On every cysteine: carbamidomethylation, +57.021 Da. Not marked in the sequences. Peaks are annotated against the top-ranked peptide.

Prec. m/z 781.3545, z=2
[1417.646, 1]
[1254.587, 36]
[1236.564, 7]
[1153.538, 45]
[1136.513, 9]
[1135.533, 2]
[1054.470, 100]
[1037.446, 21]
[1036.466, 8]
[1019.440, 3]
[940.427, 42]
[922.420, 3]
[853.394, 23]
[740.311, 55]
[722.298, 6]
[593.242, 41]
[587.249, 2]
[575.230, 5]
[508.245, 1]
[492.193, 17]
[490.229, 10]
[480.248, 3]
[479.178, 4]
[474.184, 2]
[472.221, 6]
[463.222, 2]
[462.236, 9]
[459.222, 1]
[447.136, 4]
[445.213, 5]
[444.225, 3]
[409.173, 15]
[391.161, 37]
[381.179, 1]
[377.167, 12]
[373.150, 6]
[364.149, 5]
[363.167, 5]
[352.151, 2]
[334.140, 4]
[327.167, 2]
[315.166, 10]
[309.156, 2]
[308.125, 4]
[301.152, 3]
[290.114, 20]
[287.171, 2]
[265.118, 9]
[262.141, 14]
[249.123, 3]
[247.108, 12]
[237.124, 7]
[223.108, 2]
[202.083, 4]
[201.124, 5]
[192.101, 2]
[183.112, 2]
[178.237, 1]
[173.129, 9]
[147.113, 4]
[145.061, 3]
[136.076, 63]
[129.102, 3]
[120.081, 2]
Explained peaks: y_1 +K = 147.113, y_2 +D = 262.141, y_3 +D = 377.167, y_4 +D = 492.193, y_5 +T = 593.242, y_6 +F = 740.311, y_7 +L = 853.394, y_8 +S = 940.427, y_9 +N = 1054.470, y_10 +V = 1153.538, y_11 +T = 1254.587, y_12 +Y = 1417.646, b_2 +GS = 145.061, b_3 +Y = 308.125, b_4 +T = 409.173, b_5 +V = 508.245, y_1-H2O = 129.102, y_4-H2O = 474.184, y_5-H2O = 575.230, y_6-H2O = 722.298, y_8-H2O = 922.420, y_9-H2O = 1036.466, y_9-NH3 = 1037.446, y_10-H2O = 1135.533, y_10-NH3 = 1136.513, b_3-H2O = 290.114, b_4-H2O = 391.161, b_5-H2O = 490.229, a_4 = 381.179, a_5 = 480.248, int TV-CO = 173.129, int TV-H2O = 183.112, int TV = 201.124, int NS = 202.083, int YT-CO = 237.124, int YT-H2O = 247.108, int FT = 249.123, int YT = 265.118, int VNS = 301.152, int TVN = 315.166, int SYT-H2O = 334.140, int SYT = 352.151, int FTD = 364.149, int TDDD = 447.136, int NSLF = 462.236, int FTDD = 479.178, immonium F = 120.081, immonium Y = 136.076
Top hit: GSYTVNSLFTDDDK
Confidence: 99%
Mods: none
Chemical formula: C67H100N16O27
Theoretical neutral mass: 1560.6944 Da
Share of listed intensity explained: 93%
Backbone bonds with an ion: 12 of 13
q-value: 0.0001
Protein match: Rho GDP-dissociation inhibitor 3 (LOC113492206, A0A7E5VAQ9)
Position in protein: 172-185
Species: Trichoplusia ni
Precursor neutral mass: 1560.694 Da
Order taken from the database: G1-S2

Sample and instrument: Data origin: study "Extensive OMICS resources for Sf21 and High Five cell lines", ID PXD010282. Species in the dataset: Spodoptera frugiperda and Trichoplusia ni. Conditions of this sample: strain: High Five; material: cells; extract: tryptic peptides, high pH reversed-phase prefractionated; method: MaxQuant Andromeda peak list, HCD FTMS. For digestion, trypsin was used. The software merged each recognised isotope cluster into one peak at charge 1.